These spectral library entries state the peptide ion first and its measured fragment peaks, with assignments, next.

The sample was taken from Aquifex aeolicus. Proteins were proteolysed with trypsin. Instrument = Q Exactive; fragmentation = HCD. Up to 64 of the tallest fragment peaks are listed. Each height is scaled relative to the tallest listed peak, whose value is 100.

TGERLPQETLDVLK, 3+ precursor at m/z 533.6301
157.097 30
159.076 20 b2
185.092 27
191.118 27
219.113 12
226.118 8 int. PQ
260.197 27 y2
265.158 17
271.139 6
313.685 7
327.682 18 b6++
330.165 13 int. TLD
334.184 7
335.169 7
336.196 25
359.265 20 y3
377.714 8
391.712 10 b7++
400.216 34
417.220 23
429.231 7 int. TLDV
444.220 22 b4
456.238 8
461.577 15
474.293 20 y4
500.769 15
513.273 8
521.792 8 y9++
529.310 13 a5
530.305 26
539.293 10 b5-H2O
551.293 22
557.304 48 b5
587.375 21 y5
590.812 8
599.820 100
624.349 6
643.336 39
648.324 8
656.388 9 y11++
667.364 31
669.334 7
681.371 10
688.425 41 y6
691.862 14
711.898 7 y12-H2O++
712.394 9 y12-NH3++
720.905 22 y12++
740.415 12 y13-H2O++
740.905 28 y13-NH3++
749.417 52 y13++
754.414 6
780.446 17
782.414 27 b7
799.459 10 y7-H2O
817.467 36 y7
911.459 12 b8
928.505 12 y8-NH3
945.529 7 y8
1000.535 16
1101.581 11
1139.570 10
1198.635 8
1240.628 7
Assignment confidence: firm, 99%